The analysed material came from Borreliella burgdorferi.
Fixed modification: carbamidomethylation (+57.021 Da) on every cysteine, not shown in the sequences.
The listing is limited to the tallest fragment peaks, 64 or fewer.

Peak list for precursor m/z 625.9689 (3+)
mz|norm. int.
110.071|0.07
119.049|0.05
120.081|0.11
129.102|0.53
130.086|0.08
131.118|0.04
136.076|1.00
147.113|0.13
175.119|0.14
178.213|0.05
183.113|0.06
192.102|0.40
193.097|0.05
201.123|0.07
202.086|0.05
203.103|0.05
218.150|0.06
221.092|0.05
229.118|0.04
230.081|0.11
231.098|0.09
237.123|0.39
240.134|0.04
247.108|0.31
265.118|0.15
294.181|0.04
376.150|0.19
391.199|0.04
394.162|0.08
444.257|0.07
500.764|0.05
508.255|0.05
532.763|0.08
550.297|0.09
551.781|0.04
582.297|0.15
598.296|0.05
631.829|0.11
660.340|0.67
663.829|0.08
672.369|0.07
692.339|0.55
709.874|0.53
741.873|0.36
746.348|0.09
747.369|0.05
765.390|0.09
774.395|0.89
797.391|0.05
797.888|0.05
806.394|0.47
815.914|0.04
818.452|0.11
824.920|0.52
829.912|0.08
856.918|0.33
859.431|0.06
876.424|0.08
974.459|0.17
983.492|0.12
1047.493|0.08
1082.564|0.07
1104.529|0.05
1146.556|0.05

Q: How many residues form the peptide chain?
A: Peptide length = 16 residues.

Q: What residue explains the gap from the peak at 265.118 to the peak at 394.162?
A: A gap of 129.044 fits glutamate (E), residue mass 129.043.

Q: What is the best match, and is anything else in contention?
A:
1. YTEVGYVGRDVESM(+15.99)VR, almost certain

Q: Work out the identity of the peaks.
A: 136.076 Imm-Y, 175.119 y1, 193.097 internal GY-CO, 201.123 internal EV-CO, 203.103 internal TE-CO, 221.092 internal GY, 229.118 internal EV, 231.098 internal TE, 237.123 a2, 247.108 b2-H2O, 265.118 b2, 376.150 b3-H2O, 394.162 b3, 444.257 y4-CH4SO, 500.764 y9-CH4SO++, 508.255 y4, 532.763 y9++, 550.297 y10-CH4SO++, 582.297 y10++, 631.829 y11-CH4SO++, 660.340 y12-CH4SO++, 663.829 y11++, 672.369 y6-CH4SO, 692.339 y12++, 709.874 y13-CH4SO++, 741.873 y13++, 774.395 y14-CH4SO++, 797.391 y14-H2O++, 797.888 y14-NH3++, 806.394 y14++, 824.920 y15-CH4SO++, 856.918 y15++, 1047.493 y9-NH3, 1146.556 y10-NH3

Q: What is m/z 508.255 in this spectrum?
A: The signal at m/z 508.255 corresponds to y4, namely the last 4 residues (SMVR), charge 1+.

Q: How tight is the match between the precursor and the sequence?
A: m/z calculated: 625.9684. Resulting error: +0.9 ppm.